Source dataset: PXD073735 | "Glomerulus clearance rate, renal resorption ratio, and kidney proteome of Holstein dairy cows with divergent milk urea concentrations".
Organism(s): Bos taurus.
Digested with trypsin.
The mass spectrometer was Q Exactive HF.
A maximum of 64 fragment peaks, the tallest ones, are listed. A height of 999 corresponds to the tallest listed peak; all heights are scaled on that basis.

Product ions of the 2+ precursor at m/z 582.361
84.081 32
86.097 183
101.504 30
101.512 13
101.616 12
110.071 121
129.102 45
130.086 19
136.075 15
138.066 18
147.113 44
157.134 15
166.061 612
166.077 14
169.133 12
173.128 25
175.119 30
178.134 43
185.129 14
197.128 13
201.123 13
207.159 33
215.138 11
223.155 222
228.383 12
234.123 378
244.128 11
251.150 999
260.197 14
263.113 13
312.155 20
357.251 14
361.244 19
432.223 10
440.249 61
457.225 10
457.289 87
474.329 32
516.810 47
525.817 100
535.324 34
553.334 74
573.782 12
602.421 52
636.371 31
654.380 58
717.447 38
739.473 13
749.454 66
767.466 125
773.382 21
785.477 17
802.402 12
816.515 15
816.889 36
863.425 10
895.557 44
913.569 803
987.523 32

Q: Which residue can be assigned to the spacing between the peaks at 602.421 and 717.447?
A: The residue mass of aspartate (D) is 115.027, which matches the gap of 115.026.

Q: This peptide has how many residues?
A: 10 residues in total.

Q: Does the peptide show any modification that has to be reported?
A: Negative.

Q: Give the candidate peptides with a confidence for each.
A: IHPVDKLTIK (confident, 99%)

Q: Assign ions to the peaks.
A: 147.113: y1 +K, 260.197: y2 +I, 361.244: y3 +T, 474.329: y4 +L, 602.421: y5 +K, 717.447: y6 +D, 816.515: y7 +V, 913.569: y8 +P, 457.289: y8^2, 525.817: y9^2 +H, 251.150: b2 +IH, 129.102: y1-18, 130.086: y1-17, 895.557: y8-18, 516.810: y9-18^2, 223.155: a2, 169.133: internal PV-28, 197.128: internal PV, 215.138: internal LT, 244.128: internal DK, 312.155: internal PVD, 440.249: internal PVDK, 553.334: internal PVDKL, 654.380: internal PVDKLT, 84.081: Imm-K-17, 86.097: Imm-L/I, 110.071: Imm-H

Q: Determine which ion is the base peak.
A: m/z 251.150 = b2; the first 2 residues (IH), charge 1+.